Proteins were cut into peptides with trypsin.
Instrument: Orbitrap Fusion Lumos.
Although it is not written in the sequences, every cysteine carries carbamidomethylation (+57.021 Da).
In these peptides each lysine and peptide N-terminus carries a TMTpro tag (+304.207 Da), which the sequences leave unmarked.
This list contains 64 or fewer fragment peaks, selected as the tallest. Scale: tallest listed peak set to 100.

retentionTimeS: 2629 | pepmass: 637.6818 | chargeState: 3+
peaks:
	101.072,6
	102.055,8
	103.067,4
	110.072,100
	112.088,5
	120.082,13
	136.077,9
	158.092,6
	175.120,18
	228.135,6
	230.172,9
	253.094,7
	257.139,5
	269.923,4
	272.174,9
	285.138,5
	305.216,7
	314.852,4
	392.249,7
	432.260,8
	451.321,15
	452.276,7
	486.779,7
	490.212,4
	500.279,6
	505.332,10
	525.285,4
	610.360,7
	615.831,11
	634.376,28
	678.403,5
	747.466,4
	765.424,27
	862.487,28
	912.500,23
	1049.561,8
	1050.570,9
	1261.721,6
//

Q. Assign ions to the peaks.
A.
175.120  y1 +R
678.403  y5
765.424  y6 +S
912.500  y7 +F
1049.561  y8 +H
525.285  y8++
392.249  b1 +S
505.332  b2 +L
634.376  b3 +E
747.466  b4 +L
862.487  b5 +D
500.279  b6++ +H
158.092  y1-NH3
228.135  int(VQ)
253.094  int(DH)
257.139  int(HF-CO)
285.138  int(HF)
101.072  imm Q
102.055  imm E
110.072  imm H
112.088  imm R-NH3
120.082  imm F
136.077  imm Y
305.216  whole tag
1050.570  y8 M+1

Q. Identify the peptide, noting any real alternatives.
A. SLELDHFSYVQLR
Confidence: secure
Runners-up: none close

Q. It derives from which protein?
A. Calmin (Clmn, Q8C5W0), residues 938 to 950.

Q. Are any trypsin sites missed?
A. It has none.

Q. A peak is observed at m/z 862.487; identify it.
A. m/z: 862.487 | Ion: b5 | Description: the first 5 residues (SLELD), charge 1+